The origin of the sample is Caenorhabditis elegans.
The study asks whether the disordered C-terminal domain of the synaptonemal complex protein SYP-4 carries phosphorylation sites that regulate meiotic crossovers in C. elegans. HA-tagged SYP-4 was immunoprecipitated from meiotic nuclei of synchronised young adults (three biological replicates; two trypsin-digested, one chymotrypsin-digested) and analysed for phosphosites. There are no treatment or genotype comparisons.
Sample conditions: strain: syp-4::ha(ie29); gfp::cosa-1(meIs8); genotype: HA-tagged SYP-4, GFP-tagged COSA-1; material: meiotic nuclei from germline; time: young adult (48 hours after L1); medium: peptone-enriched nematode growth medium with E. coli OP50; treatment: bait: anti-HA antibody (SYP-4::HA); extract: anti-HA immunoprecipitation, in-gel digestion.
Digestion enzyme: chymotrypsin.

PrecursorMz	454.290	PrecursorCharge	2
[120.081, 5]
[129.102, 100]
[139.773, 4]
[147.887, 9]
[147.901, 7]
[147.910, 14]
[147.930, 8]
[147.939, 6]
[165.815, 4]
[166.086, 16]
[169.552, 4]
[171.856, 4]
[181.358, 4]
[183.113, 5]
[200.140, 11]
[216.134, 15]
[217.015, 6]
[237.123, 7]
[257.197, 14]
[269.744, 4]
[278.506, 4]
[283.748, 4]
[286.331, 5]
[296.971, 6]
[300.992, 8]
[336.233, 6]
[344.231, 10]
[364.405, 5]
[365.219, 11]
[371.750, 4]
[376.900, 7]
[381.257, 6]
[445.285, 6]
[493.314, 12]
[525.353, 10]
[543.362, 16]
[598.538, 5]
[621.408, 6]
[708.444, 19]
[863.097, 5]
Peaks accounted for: 120.081 = immonium F, 166.086 = y1, 183.113 = b2-NH3, 200.140 = b2, 237.123 = y2, 336.233 = b6^2, 344.231 = int. KSK, 365.219 = y3, 371.750 = b7^2, 445.285 = parent-H2O^2, 493.314 = y4, 525.353 = b5-H2O, 543.362 = b5, 621.408 = y5, 708.444 = y6
Suggested sequence: AKSKKKAF (confident, 99%)
PTMs: none
Elemental formula: C42H74N12O10
Theoretical neutral mass: 906.5651 Da
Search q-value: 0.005
Source protein: Large ribosomal subunit protein uL3 (rpl-3, P50880)
Organism: Caenorhabditis elegans